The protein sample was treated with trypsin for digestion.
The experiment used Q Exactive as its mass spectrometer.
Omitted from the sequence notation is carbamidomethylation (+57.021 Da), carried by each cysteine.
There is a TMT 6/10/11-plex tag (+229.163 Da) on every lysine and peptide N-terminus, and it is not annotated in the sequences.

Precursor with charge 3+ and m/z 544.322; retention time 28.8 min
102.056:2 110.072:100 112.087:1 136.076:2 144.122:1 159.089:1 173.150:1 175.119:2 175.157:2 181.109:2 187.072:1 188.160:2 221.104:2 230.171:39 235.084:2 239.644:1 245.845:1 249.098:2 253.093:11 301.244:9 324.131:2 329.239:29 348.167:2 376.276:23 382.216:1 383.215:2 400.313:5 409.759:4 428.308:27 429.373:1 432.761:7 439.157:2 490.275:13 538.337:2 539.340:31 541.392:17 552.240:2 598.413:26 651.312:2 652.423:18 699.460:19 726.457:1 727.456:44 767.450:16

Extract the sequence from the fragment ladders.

A precursor at m/z 544.322 with charge 3+ means a neutral mass of 1629.944 Da.

For the y series, read from the C-terminus and start from water plus a proton (19.018):
y1 376.276: +357.258 = K(+229.16)
y2 539.340: +163.064 = Y
y3 652.423: +113.083 = L/I
y4 767.450: +115.027 = D
Gap between the last y ion and the whole peptide (MH+): 863.50 = a gap, not read here

Reading from the N-terminal end, the b series starts at a proton (1.007):
b1 329.239: +328.232 = V with the terminal +229.16
b2 428.308: +99.069 = V
b3 541.392: +113.084 = L/I
b4 598.413: +57.021 = G
b5 727.456: +129.043 = E

From b 727.456, y 767.450 and the neutral mass: 137.05 = H

It matches VVLGEHDIYK, which is 1629.950 Da by calculation. The mass differences alone cannot distinguish L from I.

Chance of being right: 99%
Explained peaks: 110.072 (imm(H)), 727.456 (b5+), 230.171 (whole tag), 539.340 (y2+), 329.239 (b1+), 428.308 (b2+), 598.413 (b4+), 376.276 (y1+), 699.460 (a5+), 652.423 (y3+), 541.392 (b3+), 767.450 (y4+), 490.275 (b7++), 253.093 (internal-HD), 301.244 (a1+), 432.761 (b6++), 400.313 (a2+), 102.056 (imm(E)), 324.131 (internal-GEH), 439.157 (internal-GEHD), 136.076 (imm(Y)), 187.072 (internal-GE)